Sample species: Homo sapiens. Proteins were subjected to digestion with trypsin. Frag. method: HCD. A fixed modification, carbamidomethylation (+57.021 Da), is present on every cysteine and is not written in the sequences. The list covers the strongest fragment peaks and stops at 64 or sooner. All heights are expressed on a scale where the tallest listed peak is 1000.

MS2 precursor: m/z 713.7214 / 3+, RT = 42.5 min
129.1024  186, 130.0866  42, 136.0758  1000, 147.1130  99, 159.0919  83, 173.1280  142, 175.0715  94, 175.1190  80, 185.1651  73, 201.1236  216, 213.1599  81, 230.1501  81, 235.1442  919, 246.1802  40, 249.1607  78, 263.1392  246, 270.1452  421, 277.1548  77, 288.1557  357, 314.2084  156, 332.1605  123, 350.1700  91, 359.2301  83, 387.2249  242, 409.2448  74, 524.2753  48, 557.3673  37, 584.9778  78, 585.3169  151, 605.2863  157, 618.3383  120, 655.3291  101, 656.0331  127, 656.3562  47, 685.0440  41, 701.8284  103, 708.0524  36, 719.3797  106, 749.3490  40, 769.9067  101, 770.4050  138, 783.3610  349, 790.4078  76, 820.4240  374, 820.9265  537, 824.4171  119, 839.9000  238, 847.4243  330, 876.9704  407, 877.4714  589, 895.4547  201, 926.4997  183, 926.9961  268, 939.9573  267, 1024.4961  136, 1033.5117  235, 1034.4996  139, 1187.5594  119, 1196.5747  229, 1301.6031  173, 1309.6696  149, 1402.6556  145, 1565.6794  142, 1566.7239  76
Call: SSLVITTKLYWGGKAETER
Assignment confidence: firm
PTMs: none
Calculated monoisotopic mass: 2138.1372 Da
Intensity explained: 54%
Bonds covered: 13 of 18
From protein: Voltage-gated potassium channel subunit beta-1 (KCNAB1, Q14722)
Protein's organism: Homo sapiens
Residues whose order the peaks leave open: G13-K14, A15-E18
Fragment matches:
136.0758 → immonium Y
877.4714 → y_15++ M+1
820.9265 → y_14++ M+1
270.1452 → b_3-H2O
876.9704 → y_15++
820.4240 → y_14++
288.1557 → b_3
847.4243 → y_8
926.9961 → y_16++ M+1
387.2249 → b_4
1033.5117 → y_9
1196.5747 → y_10
926.4997 → y_16++
605.2863 → y_5
314.2084 → internal VIT
1309.6696 → y_11
770.4050 → y_13++ M+1
719.3797 → y_12++
769.9067 → y_13++
655.3291 → y_11++
175.0715 → b_2
359.2301 → a_4
159.0919 → immonium W
175.1190 → y_1
790.4078 → y_7
708.0524 → parent-NH3+++